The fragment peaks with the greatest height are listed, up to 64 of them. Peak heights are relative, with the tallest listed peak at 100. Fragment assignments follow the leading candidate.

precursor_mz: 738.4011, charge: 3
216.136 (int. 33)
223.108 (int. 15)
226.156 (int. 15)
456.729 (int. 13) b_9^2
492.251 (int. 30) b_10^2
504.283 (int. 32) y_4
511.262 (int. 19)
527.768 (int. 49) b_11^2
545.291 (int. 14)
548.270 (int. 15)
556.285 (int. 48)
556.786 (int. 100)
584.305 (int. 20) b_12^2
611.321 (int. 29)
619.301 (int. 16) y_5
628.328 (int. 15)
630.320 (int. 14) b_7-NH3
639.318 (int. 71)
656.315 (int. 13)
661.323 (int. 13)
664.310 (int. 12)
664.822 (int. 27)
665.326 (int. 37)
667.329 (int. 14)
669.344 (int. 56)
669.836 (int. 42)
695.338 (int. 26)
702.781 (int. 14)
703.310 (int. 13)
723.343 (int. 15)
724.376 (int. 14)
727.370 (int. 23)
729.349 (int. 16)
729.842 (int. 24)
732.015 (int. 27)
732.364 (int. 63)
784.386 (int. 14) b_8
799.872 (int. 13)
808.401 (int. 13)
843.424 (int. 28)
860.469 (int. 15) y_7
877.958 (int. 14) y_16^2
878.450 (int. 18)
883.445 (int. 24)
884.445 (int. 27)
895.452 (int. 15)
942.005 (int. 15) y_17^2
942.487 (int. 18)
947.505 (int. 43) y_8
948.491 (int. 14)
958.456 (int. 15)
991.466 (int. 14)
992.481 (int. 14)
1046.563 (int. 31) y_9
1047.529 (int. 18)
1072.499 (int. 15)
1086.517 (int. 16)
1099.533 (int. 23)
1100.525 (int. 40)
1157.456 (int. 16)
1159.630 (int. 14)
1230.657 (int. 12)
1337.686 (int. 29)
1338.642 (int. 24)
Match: SSGVKSTHQAAIVSKIDSRLE [0.99]
Modified residues: none
Theoretical neutral mass: 2212.1812 Da
Error: +0.1 ppm
Explained intensity: 20%
Cleavages seen: 11 of 20
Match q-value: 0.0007
Measured neutral mass: 2212.181 Da
Residues whose order the peaks leave open: S1-V4, S6-H8, K15-I16, S18-E21

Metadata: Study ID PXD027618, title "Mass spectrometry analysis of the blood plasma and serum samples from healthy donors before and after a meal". The sample analysed here came from Homo sapiens. The sample: material: blood serum; clinical group: healthy; extract: endogenous peptides (below 10 kDa ultrafiltrate, C18 desalted). The spectra come from peptides that were not subjected to protease digestion. Instrument | Q Exactive HF.